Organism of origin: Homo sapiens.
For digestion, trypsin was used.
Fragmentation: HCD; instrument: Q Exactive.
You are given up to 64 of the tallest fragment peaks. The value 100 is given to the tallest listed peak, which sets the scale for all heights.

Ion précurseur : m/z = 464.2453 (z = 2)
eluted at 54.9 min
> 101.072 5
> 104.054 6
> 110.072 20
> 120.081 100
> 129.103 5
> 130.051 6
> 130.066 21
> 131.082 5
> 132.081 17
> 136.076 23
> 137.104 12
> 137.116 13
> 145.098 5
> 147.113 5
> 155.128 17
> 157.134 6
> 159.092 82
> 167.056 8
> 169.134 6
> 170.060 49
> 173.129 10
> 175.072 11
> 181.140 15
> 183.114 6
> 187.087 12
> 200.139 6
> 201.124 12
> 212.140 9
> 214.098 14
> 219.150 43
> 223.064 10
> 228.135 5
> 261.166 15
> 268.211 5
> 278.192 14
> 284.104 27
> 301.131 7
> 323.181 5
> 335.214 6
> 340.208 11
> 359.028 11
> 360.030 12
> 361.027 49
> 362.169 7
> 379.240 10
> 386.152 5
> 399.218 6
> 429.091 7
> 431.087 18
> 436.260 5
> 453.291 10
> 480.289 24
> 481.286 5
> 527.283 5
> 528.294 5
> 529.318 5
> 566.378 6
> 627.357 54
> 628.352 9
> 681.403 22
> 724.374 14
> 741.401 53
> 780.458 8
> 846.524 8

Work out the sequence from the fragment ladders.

Precursor record: m/z 464.2453 | charge 2+ | neutral mass 926.476 Da.

y ions read from the C-terminal end; the starting point is water plus a proton (19.018):
y1 181.140: +162.122 = R(+6.02)
y2 278.192: +97.052 = P
y3 379.240: +101.048 = T
y4 480.289: +101.049 = T
y5 627.357: +147.068 = F
y6 741.401: +114.044 = N
Interval from the last y ion to the full peptide (MH+): 186.08 = W

Assigned peptide WNFTTPR(+6), theoretical mass 926.471 Da.

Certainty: secure
Annotation: 120.08 = immonium F, 159.09 = immonium W, 181.14 = y1, 261.17 = y2-NH3, 278.19 = y2, 284.10 = b2-NH3, 301.13 = b2, 379.24 = y3, 480.29 = y4, 627.36 = y5, 724.37 = y6-NH3, 741.40 = y6